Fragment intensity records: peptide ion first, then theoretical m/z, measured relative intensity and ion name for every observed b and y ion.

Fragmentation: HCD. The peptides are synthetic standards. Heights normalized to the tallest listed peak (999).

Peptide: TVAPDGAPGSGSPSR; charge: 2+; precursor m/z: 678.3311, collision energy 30
175.119 -> I=26 = y1
201.123 -> I=349 = b2
272.160 -> I=152 = b3
359.204 -> I=33 = y3
372.685 -> I=64 = y8++
446.236 -> I=16 = y4
503.257 -> I=21 = y5
541.262 -> I=22 = b6
542.755 -> I=999 = y12++
578.273 -> I=658 = y13++
612.299 -> I=61 = b7
647.311 -> I=56 = y7
744.363 -> I=843 = y8
815.401 -> I=62 = y9
872.422 -> I=140 = y10
987.449 -> I=83 = y11
1084.502 -> I=381 = y12
1155.539 -> I=115 = y13

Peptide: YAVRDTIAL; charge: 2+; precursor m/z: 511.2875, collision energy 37
132.102 -> I=976 = y1
203.139 -> I=560 = y2
235.108 -> I=160 = b2
490.277 -> I=137 = b4
605.304 -> I=254 = b5
706.352 -> I=999 = b6
819.436 -> I=515 = b7
890.473 -> I=212 = b8

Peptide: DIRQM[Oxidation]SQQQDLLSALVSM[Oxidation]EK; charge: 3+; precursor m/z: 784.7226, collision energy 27
147.113 -> I=257 = y1
374.176 -> I=114 = b6++
385.219 -> I=110 = b3
423.191 -> I=143 = y3
502.235 -> I=256 = b8++
510.223 -> I=410 = y4
566.264 -> I=227 = b9++
609.291 -> I=437 = y5
623.778 -> I=664 = b10++
660.313 -> I=246 = b5
680.320 -> I=604 = b11++
722.375 -> I=575 = y6
736.862 -> I=227 = b12++
747.345 -> I=462 = b6
780.378 -> I=207 = b13++
793.412 -> I=427 = y7
875.404 -> I=289 = b7
880.444 -> I=999 = y8
993.529 -> I=515 = y9
1106.613 -> I=121 = y10
1221.640 -> I=125 = y11

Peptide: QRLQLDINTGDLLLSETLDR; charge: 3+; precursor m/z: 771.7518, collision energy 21
175.119 -> I=60 = y1
290.146 -> I=97 = y2
403.230 -> I=135 = y3
504.278 -> I=377 = y4
541.801 -> I=91 = b9++
627.826 -> I=576 = b11++
633.320 -> I=351 = y5
684.367 -> I=739 = b12++
720.352 -> I=999 = y6
740.910 -> I=730 = b13++
754.421 -> I=126 = b6
797.452 -> I=455 = b14++
833.436 -> I=963 = y7
840.968 -> I=104 = b15++
867.505 -> I=106 = b7
946.520 -> I=419 = y8
1012.555 -> I=70 = b18++

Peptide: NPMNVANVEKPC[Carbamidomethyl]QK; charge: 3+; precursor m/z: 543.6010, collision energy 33
147.113 -> I=149 = y1
212.103 -> I=72 = b2
266.631 -> I=39 = y4++
275.171 -> I=54 = y2
330.679 -> I=58 = y5++
343.143 -> I=82 = b3
395.200 -> I=28 = y6++
444.734 -> I=85 = y7++
457.186 -> I=33 = b4
501.755 -> I=161 = y8++
532.255 -> I=999 = y4
537.274 -> I=403 = y9++
556.255 -> I=39 = b5
586.808 -> I=154 = y10++
627.292 -> I=88 = b6
643.830 -> I=273 = y11++
660.350 -> I=158 = y5
709.350 -> I=190 = y12++
757.876 -> I=34 = y13++
789.392 -> I=207 = y6
888.461 -> I=59 = y7
1002.504 -> I=92 = y8
1073.541 -> I=69 = y9

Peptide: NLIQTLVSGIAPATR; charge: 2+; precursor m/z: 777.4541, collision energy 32
175.119 -> I=63 = y1
228.134 -> I=632 = b2
276.167 -> I=23 = y2
341.218 -> I=504 = b3
343.203 -> I=90 = y7++
347.204 -> I=15 = y3
444.257 -> I=465 = y4
469.277 -> I=43 = b4
515.294 -> I=356 = y5
543.319 -> I=7 = y11++
570.325 -> I=120 = b5
607.349 -> I=12 = y12++
628.378 -> I=110 = y6
683.409 -> I=60 = b6
685.399 -> I=476 = y7
720.433 -> I=5 = y14++
772.431 -> I=999 = y8
782.477 -> I=46 = b7
869.509 -> I=11 = b8
871.500 -> I=811 = y9
926.531 -> I=8 = b9
984.584 -> I=325 = y10
1039.615 -> I=5 = b10
1085.631 -> I=489 = y11
1213.690 -> I=539 = y12
1326.774 -> I=99 = y13

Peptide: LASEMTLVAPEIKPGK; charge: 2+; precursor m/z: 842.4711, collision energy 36
147.113 -> I=142 = y1
185.128 -> I=353 = b2
204.134 -> I=196 = y2
272.160 -> I=166 = b3
301.187 -> I=999 = y3
401.203 -> I=121 = b4
429.282 -> I=539 = y4
542.366 -> I=239 = y5
633.291 -> I=112 = b6
746.375 -> I=39 = b7
768.461 -> I=827 = y7
839.499 -> I=671 = y8
938.567 -> I=398 = y9
1051.651 -> I=206 = y10
1152.699 -> I=289 = y11
1283.739 -> I=117 = y12

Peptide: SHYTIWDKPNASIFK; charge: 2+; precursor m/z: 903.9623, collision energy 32
147.113 -> I=59 = y1
225.098 -> I=999 = b2
294.181 -> I=208 = y2
388.162 -> I=543 = b3
407.265 -> I=42 = y3
489.209 -> I=298 = b4
494.297 -> I=61 = y4
516.251 -> I=14 = b8++
565.334 -> I=36 = y5
602.293 -> I=124 = b5
657.317 -> I=17 = b11++
659.861 -> I=20 = y11++
700.833 -> I=33 = b12++
710.385 -> I=19 = y12++
757.375 -> I=15 = b13++
776.430 -> I=419 = y7
788.373 -> I=64 = b6
791.917 -> I=80 = y13++
830.910 -> I=11 = b14++
860.446 -> I=57 = y14++
903.400 -> I=129 = b7
904.525 -> I=274 = y8
1019.552 -> I=152 = y9
1031.495 -> I=40 = b8
1205.631 -> I=387 = y10
1242.590 -> I=9 = b10
1313.627 -> I=24 = b11
1318.715 -> I=131 = y11
1400.659 -> I=20 = b12
1419.763 -> I=221 = y12
1513.743 -> I=37 = b13
1582.826 -> I=150 = y13

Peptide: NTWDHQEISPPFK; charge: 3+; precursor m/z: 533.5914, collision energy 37
147.113 -> I=238 = y1
216.098 -> I=94 = b2
244.647 -> I=29 = y4++
294.181 -> I=136 = y2
391.234 -> I=397 = y3
488.287 -> I=999 = y4
541.785 -> I=120 = y9++
575.319 -> I=336 = y5
599.299 -> I=85 = y10++
688.403 -> I=101 = y6
817.445 -> I=126 = y7
911.364 -> I=27 = b7
945.504 -> I=108 = y8
1082.563 -> I=19 = y9

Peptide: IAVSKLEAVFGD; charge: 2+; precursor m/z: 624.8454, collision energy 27
134.045 -> I=171 = y1
185.128 -> I=352 = b2
191.066 -> I=353 = y2
284.197 -> I=91 = b3
338.135 -> I=685 = y3
406.747 -> I=91 = b8++
456.282 -> I=129 = b9++
508.240 -> I=56 = y5
532.785 -> I=95 = y10++
612.408 -> I=59 = b6
812.488 -> I=242 = b8
878.462 -> I=58 = y8
911.556 -> I=999 = b9
965.494 -> I=176 = y9
1058.625 -> I=187 = b10
1064.562 -> I=208 = y10
1135.599 -> I=93 = y11

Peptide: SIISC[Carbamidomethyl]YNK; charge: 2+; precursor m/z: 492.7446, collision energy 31
147.113 -> I=65 = y1
201.123 -> I=409 = b2
261.156 -> I=135 = y2
314.207 -> I=26 = b3
392.687 -> I=48 = y6++
401.239 -> I=6 = b4
424.219 -> I=116 = y3
584.250 -> I=154 = y4
671.282 -> I=671 = y5
784.366 -> I=999 = y6

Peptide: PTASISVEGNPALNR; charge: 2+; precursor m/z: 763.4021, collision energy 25
175.119 -> I=59 = y1
199.108 -> I=156 = b2
270.145 -> I=174 = b3
289.162 -> I=82 = y2
357.177 -> I=346 = b4
402.246 -> I=52 = y3
470.261 -> I=221 = b5
473.283 -> I=26 = y4
557.293 -> I=125 = b6
570.336 -> I=339 = y5
628.833 -> I=8 = y12++
656.361 -> I=68 = b7
664.352 -> I=31 = y13++
684.379 -> I=93 = y6
714.876 -> I=15 = y14++
741.400 -> I=529 = y7
785.404 -> I=108 = b8
842.425 -> I=29 = b9
870.443 -> I=609 = y8
956.468 -> I=71 = b10
969.511 -> I=317 = y9
1056.543 -> I=999 = y10
1124.558 -> I=20 = b12
1169.627 -> I=162 = y11
1237.642 -> I=17 = b13
1256.659 -> I=181 = y12
1327.696 -> I=127 = y13
1351.685 -> I=14 = b14
1428.744 -> I=43 = y14

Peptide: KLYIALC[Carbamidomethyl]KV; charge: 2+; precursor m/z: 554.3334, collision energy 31
118.086 -> I=69 = y1
242.186 -> I=225 = b2
246.181 -> I=481 = y2
405.250 -> I=176 = b3
406.212 -> I=620 = y3
518.334 -> I=222 = b4
519.296 -> I=257 = y4
589.371 -> I=295 = b5
590.333 -> I=647 = y5
702.455 -> I=412 = b6
703.417 -> I=448 = y6
862.486 -> I=351 = b7
866.480 -> I=999 = y7
979.565 -> I=464 = y8
990.581 -> I=55 = b8